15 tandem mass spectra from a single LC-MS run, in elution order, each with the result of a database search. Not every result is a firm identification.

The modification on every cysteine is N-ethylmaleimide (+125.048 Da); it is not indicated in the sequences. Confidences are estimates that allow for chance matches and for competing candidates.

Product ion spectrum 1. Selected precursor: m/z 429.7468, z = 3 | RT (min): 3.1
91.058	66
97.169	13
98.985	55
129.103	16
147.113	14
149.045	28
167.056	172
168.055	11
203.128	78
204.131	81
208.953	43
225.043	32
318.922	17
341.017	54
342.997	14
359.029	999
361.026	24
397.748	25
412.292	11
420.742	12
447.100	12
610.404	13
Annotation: no ion series assigned
Best candidate: no peptide assigned

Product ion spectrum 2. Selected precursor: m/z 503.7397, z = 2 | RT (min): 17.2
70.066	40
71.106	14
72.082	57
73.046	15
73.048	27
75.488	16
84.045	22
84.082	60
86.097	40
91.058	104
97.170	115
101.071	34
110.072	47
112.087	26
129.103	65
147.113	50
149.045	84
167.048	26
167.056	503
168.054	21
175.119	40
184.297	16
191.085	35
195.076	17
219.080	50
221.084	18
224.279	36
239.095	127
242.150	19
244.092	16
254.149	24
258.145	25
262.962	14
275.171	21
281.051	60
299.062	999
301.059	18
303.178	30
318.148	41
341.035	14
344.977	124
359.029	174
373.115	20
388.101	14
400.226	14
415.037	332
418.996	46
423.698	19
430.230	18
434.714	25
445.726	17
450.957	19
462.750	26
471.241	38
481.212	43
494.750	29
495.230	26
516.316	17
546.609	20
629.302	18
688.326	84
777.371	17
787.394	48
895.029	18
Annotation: no ion series assigned
Best candidate: not identified

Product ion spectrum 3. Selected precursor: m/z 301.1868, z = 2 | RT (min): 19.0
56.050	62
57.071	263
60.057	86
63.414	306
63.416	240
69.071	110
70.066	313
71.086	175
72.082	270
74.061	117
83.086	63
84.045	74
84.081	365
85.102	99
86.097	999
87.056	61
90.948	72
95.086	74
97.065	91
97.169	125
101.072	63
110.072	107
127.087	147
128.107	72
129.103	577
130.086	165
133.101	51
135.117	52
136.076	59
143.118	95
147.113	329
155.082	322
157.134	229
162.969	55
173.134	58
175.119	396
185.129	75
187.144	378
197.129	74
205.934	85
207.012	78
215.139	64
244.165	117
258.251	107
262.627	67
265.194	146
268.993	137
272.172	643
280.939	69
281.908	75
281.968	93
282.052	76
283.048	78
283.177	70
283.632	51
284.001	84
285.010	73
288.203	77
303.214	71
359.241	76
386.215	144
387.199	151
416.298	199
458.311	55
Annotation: no ion series assigned
Best candidate: no reliable match

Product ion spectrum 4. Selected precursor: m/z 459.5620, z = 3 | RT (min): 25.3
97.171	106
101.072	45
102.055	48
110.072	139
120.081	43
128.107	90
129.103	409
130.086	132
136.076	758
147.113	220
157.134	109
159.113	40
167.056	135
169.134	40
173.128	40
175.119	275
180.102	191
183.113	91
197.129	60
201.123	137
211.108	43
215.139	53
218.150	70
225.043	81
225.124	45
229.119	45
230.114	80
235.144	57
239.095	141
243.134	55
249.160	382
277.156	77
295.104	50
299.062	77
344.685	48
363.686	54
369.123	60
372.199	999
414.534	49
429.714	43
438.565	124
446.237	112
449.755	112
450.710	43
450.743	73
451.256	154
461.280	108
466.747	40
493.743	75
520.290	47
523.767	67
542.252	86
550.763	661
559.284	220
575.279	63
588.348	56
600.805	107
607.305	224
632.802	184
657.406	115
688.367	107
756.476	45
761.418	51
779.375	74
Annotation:
* 175.12 = y1 +R
* 372.20 = y6^2
* 429.71 = y7^2 +D
* 493.74 = y8^2 +Q
* 550.76 = y9^2 +N
* 607.31 = y10^2 +L
* 277.16 = b2 +YL
* 363.69 = y6-NH3^2
* 542.25 = y9-NH3^2
* 249.16 = a2
* 101.07 = imm(Q)
* 136.08 = imm(Y)
Best candidate: YLNQDPNNSRR
Probability correct: 90%
Backbone bonds with an ion: 6 of 10; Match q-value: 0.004

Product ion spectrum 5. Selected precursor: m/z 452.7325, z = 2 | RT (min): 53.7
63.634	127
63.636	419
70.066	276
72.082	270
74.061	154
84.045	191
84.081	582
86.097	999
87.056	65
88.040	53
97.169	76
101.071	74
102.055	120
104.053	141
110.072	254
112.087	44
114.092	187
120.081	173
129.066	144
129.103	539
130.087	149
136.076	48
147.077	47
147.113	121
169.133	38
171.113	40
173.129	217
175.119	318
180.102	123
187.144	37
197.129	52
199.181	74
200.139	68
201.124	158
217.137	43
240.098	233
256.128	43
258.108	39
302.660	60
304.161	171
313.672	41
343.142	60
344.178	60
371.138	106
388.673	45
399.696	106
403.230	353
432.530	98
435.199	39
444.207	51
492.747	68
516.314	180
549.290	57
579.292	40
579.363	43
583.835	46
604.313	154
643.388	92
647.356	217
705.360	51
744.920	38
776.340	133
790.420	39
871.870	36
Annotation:
* 175.12 = y1 +R
* 304.16 = y2 +E
* 403.23 = y3 +V
* 516.31 = y4 +I
* 647.36 = y5 +M
* 258.11 = b2 +EQ
* 240.10 = b2-H2O
* 371.14 = b3-H2O
* 102.06 = a1
* 72.08 = imm(V)
* 84.05 = imm(E-H2O)
* 86.10 = imm(L/I)
* 101.07 = imm(Q)
* 104.05 = imm(M)
* 112.09 = imm(R-NH3)
Best candidate: EQMIVER
Probability correct: 85%
Backbone bonds with an ion: 5 of 6; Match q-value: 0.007

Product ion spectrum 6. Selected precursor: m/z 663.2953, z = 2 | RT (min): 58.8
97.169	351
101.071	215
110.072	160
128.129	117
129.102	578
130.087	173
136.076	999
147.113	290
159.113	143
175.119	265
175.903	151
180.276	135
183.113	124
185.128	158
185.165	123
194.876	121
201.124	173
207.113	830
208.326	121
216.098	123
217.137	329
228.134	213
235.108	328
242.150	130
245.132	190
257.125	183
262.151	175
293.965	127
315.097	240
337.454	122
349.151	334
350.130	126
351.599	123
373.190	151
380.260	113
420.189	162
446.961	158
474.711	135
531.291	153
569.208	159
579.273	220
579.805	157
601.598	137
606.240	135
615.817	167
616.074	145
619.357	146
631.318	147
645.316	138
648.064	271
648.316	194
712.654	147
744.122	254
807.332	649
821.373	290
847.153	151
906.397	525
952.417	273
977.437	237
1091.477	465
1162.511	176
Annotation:
* 147.11 = y1 +K
* 807.33 = y7
* 906.40 = y8 +V
* 977.44 = y9 +A
* 1091.48 = y10 +N
* 1162.51 = y11 +A
* 235.11 = b2 +YA
* 349.15 = b3 +N
* 420.19 = b4 +A
* 129.10 = y1-H2O
* 130.09 = y1-NH3
* 207.11 = a2
* 257.13 = internal-ANA
* 136.08 = imm(Y)
Best candidate: YANAVNDMEGNK
Probability correct: 85%
Backbone bonds with an ion: 6 of 11; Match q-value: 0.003

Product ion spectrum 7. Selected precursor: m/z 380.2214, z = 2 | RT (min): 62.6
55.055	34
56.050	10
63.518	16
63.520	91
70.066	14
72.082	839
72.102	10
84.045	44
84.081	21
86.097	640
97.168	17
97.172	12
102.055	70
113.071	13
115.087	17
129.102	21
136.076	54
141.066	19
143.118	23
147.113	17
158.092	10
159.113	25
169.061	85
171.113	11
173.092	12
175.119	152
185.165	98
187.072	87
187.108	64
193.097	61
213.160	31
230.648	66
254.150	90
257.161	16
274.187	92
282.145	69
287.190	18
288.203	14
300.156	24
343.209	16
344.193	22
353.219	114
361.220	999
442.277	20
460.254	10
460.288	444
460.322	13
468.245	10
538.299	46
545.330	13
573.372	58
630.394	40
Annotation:
* 175.12 = y1 +R
* 274.19 = y2 +V
* 361.22 = y3 +S
* 460.29 = y4 +V
* 230.65 = y4^2
* 573.37 = y5 +L
* 287.19 = y5^2
* 630.39 = y6 +G
* 187.07 = b2 +EG
* 300.16 = b3 +L
* 158.09 = y1-NH3
* 257.16 = y2-NH3
* 343.21 = y3-H2O
* 344.19 = y3-NH3
* 442.28 = y4-H2O
* 169.06 = b2-H2O
* 282.15 = b3-H2O
* 468.25 = b5-H2O
* 102.06 = a1
* 143.12 = internal-GL-CO
* 159.11 = internal-VS-CO
* 171.11 = internal-GL
* 185.17 = internal-LV-CO
* 187.11 = internal-VS
* 213.16 = internal-LV
* 72.08 = imm(V)
* 84.05 = imm(E-H2O)
* 86.10 = imm(L/I)
Best candidate: EGLVSVR
Probability correct: 95%
Backbone bonds with an ion: 6 of 6; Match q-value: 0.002

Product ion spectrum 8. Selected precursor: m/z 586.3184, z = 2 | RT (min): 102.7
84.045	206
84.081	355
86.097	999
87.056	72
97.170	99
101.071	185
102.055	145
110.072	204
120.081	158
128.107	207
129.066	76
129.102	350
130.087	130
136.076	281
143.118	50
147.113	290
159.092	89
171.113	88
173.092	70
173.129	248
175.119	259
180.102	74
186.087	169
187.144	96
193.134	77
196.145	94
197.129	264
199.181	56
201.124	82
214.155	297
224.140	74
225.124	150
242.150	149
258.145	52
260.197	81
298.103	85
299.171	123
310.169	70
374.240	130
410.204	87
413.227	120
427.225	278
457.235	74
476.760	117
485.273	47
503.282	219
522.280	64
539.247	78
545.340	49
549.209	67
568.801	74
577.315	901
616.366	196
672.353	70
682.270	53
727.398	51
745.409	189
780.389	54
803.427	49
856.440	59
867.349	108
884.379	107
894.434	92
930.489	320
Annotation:
* 147.11 = y1 +K
* 260.20 = y2 +L
* 374.24 = y3 +N
* 503.28 = y4 +E
* 616.37 = y5 +I
* 745.41 = y6 +E
* 930.49 = y8 +GQ
* 242.15 = b2 +QL
* 299.17 = b3 +G
* 427.23 = b4 +Q
* 129.10 = y1-H2O
* 130.09 = y1-NH3
* 485.27 = y4-H2O
* 727.40 = y6-H2O
* 856.44 = y7-NH3
* 457.24 = y8-NH3^2
* 224.14 = b2-H2O
* 225.12 = b2-NH3
* 410.20 = b4-NH3
* 539.25 = b5-NH3
* 780.39 = b7-H2O
* 894.43 = b8-H2O
* 101.07 = a1
* 214.16 = a2
* 577.32 = precursor-H2O^2
* 143.12 = internal-LG-CO
* 171.11 = internal-LG
* 186.09 = internal-GQ
* 84.05 = imm(E-H2O)
* 84.08 = imm(K-NH3)
* 86.10 = imm(L/I)
* 87.06 = imm(N)
* 102.06 = imm(E)
Best candidate: QLGQEIENLK
Probability correct: 99%
Backbone bonds with an ion: 8 of 9; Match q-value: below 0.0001

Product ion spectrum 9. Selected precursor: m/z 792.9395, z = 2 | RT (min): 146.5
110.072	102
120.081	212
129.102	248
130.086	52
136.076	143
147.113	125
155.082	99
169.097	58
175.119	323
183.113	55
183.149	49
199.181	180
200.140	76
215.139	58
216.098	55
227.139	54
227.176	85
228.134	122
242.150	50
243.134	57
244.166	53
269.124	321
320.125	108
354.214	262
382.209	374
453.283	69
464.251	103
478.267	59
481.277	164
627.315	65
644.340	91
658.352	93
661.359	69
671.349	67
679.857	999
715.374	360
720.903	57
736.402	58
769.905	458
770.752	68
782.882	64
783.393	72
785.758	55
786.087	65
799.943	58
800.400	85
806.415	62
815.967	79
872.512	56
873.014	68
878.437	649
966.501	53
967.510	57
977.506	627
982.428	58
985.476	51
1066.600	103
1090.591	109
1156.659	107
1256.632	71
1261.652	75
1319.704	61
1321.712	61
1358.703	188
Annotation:
* 175.12 = y1 +R
* 658.35 = y6
* 715.37 = y7 +G
* 878.44 = y8 +Y
* 977.51 = y9 +V
* 1090.59 = y10 +I
* 1261.65 = y12 +GN
* 1358.70 = y13 +P
* 679.86 = y13^2
* 736.40 = y14^2 +L
* 227.18 = b2 +LL
* 671.35 = y13-NH3^2
* 478.27 = b5-NH3
* 199.18 = a2
* 155.08 = internal-PG
* 200.14 = internal-NI-CO
* 228.13 = internal-NI
* 269.12 = internal-PGN
* 382.21 = internal-LPGN
* 481.28 = internal-PGNIV
* 644.34 = internal-PGNIVY
* 136.08 = imm(Y)
Best candidate: LLPGNIVYGGPVTER
Probability correct: 99%
Backbone bonds with an ion: 9 of 14; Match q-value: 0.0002

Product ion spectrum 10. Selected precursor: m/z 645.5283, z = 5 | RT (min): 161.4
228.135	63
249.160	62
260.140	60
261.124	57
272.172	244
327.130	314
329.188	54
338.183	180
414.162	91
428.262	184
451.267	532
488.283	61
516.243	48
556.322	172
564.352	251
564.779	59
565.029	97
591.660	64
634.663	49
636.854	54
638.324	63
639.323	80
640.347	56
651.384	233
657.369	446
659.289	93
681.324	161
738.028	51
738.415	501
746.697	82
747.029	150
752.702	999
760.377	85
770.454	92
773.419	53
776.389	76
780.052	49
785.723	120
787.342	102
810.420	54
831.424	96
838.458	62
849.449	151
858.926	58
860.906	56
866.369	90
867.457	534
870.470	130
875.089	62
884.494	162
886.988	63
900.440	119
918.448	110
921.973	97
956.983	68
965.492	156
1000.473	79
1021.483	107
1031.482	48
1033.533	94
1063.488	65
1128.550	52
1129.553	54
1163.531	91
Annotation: no ion series assigned
Best candidate: no peptide assigned

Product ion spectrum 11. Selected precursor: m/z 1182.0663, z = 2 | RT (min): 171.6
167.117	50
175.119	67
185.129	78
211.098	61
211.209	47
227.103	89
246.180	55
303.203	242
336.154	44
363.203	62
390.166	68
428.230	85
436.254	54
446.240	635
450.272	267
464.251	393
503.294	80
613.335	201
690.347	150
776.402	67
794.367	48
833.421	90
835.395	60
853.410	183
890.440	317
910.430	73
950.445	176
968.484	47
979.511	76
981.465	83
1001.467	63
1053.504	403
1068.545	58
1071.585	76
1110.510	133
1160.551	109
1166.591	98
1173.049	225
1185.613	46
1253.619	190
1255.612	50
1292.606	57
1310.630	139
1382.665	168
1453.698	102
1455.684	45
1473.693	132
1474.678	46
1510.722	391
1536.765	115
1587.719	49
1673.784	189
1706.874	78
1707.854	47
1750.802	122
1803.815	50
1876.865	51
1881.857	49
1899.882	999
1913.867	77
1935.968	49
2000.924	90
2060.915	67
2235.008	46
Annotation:
* 246.18 = y2 +VK
* 303.20 = y3 +G
* 450.27 = y4 +F
* 613.34 = y5 +Y
* 776.40 = y6 +Y
* 833.42 = y7 +G
* 890.44 = y8 +G
* 1053.50 = y9 +Y
* 1166.59 = y10 +I
* 1253.62 = y11 +S
* 1382.67 = y12 +E
* 1453.70 = y13 +A
* 1510.72 = y14 +G
* 1673.78 = y15 +Y
* 1899.88 = y17 +PE
* 950.45 = y17^2
* 2000.92 = y18 +T
* 363.20 = b3 +KSF
* 464.25 = b4 +T
* 690.35 = b6 +PE
* 853.41 = b7 +Y
* 910.43 = b8 +G
* 981.47 = b9 +A
* 1110.51 = b10 +E
* 1310.63 = b12 +SI
* 1473.69 = b13 +Y
* 1587.72 = b15 +GG
* 794.37 = b15^2
* 1750.80 = b16 +Y
* 1913.87 = b17 +Y
* 2060.92 = b18 +F
* 1881.86 = y17-H2O
* 446.24 = b4-H2O
* 835.40 = b7-H2O
* 1292.61 = b12-H2O
* 1455.68 = b13-H2O
* 436.25 = a4
* 227.10 = internal-PE
* 336.15 = internal-SFT
* 390.17 = internal-PEY
Best candidate: KSFTPEYGAESIYGGYYFGVK
Probability correct: 99%
Backbone bonds with an ion: 16 of 20; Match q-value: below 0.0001

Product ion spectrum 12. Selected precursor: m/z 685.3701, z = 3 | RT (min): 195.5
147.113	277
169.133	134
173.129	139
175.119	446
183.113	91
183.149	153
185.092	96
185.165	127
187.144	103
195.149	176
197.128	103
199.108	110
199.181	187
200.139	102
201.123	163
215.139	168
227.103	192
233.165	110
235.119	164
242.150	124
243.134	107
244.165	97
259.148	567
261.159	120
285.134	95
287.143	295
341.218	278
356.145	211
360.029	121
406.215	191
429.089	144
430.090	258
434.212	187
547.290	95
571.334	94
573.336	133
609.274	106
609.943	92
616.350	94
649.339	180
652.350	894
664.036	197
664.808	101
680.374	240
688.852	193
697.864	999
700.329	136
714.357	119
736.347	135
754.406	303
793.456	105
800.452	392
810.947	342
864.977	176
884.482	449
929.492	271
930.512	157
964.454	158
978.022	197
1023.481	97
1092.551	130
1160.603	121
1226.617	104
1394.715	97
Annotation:
* 147.11 = y1 +K
* 736.35 = y7
* 964.45 = y9 +DL
* 1092.55 = y10 +K
* 800.45 = y15^2
* 864.98 = y16^2 +E
* 929.49 = y17^2 +E
* 978.02 = y18^2 +P
* 652.35 = y18^3
* 197.13 = b2 +VP
* 169.13 = a2
Best candidate: VPEEPIALLKDLSEAQSSK
Probability correct: 90%
Backbone bonds with an ion: 8 of 18; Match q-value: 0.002

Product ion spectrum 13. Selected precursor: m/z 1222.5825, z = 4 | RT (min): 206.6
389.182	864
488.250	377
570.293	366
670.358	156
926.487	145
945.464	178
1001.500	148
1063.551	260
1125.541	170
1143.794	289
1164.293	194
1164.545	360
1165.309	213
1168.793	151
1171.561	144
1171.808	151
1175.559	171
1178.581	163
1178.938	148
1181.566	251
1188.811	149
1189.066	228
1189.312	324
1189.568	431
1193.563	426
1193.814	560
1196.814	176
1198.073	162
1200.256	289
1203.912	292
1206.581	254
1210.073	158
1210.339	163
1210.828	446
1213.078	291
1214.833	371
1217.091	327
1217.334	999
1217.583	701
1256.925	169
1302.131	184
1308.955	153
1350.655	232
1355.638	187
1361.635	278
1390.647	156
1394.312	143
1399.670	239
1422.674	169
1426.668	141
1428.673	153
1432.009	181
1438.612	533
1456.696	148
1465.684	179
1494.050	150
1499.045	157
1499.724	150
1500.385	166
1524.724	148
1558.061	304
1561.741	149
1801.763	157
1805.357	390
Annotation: no ion series assigned
Best candidate: unknown

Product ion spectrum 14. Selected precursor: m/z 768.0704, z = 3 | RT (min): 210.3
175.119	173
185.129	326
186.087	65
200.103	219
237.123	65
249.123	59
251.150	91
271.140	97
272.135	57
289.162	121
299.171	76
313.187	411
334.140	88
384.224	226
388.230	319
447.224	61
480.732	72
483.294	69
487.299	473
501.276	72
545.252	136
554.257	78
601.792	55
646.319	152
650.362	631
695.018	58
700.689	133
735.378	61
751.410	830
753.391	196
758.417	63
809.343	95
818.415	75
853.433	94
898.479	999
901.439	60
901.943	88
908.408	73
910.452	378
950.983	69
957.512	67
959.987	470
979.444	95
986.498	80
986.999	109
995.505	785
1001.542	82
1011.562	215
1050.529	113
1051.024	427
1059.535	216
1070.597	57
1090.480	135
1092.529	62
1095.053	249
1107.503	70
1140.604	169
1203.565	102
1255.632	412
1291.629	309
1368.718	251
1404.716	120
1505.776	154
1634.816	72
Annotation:
* 175.12 = y1 +R
* 289.16 = y2 +N
* 388.23 = y3 +V
* 487.30 = y4 +V
* 650.36 = y5 +Y
* 751.41 = y6 +T
* 898.48 = y7 +F
* 1011.56 = y8 +I
* 1140.60 = y9 +E
* 1255.63 = y10 +D
* 1368.72 = y11 +L
* 1505.78 = y12 +H
* 753.39 = y12^2
* 1634.82 = y13 +E
* 853.43 = y14^2 +A
* 910.45 = y15^2 +N
* 959.99 = y16^2 +V
* 995.51 = y17^2 +A
* 1059.54 = y18^2 +Q
* 1095.05 = y19^2 +A
* 185.13 = b2 +LA
* 313.19 = b3 +Q
* 384.22 = b4 +A
* 483.29 = b5 +V
* 1291.63 = b12
* 646.32 = b12^2
* 1404.72 = b13 +I
* 272.14 = y2-NH3
* 901.44 = y15-H2O^2
* 901.94 = y15-NH3^2
* 950.98 = y16-H2O^2
* 986.50 = y17-H2O^2
* 987.00 = y17-NH3^2
* 1050.53 = y18-H2O^2
* 1051.02 = y18-NH3^2
* 186.09 = internal-NA
* 200.10 = internal-AQ
* 249.12 = internal-FT
* 251.15 = internal-HL
* 271.14 = internal-AQA
* 299.17 = internal-QAV
Best candidate: LAQAVNAEHLDEIFTYVVNR
Probability correct: 90%
Backbone bonds with an ion: 19 of 19; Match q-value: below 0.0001

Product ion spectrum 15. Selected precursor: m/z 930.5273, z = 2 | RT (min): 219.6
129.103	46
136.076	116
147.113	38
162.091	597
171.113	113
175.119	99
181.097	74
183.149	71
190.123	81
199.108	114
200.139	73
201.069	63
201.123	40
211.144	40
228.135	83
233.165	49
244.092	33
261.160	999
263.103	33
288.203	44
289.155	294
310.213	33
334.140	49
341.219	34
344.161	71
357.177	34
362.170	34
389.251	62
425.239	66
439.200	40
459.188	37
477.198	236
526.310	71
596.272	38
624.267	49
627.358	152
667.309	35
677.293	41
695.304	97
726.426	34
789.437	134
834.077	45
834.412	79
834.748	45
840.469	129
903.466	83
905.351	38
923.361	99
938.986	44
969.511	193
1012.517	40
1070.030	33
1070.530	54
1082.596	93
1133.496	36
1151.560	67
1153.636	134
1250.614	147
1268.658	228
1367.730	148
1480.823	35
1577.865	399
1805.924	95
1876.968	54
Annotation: no ion series assigned
Best candidate: unidentified

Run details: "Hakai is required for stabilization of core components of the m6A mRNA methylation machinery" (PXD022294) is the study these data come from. The sample originates from Drosophila melanogaster. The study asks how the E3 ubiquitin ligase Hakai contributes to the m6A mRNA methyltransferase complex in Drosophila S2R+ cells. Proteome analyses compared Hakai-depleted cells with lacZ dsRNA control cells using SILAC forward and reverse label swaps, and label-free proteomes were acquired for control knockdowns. Sample details: strain: S2R+; material: cells; genotype: control knockdown (lacZ dsRNA). Digestion protease: trypsin. Instrument: Q Exactive Plus (fragmentation by HCD).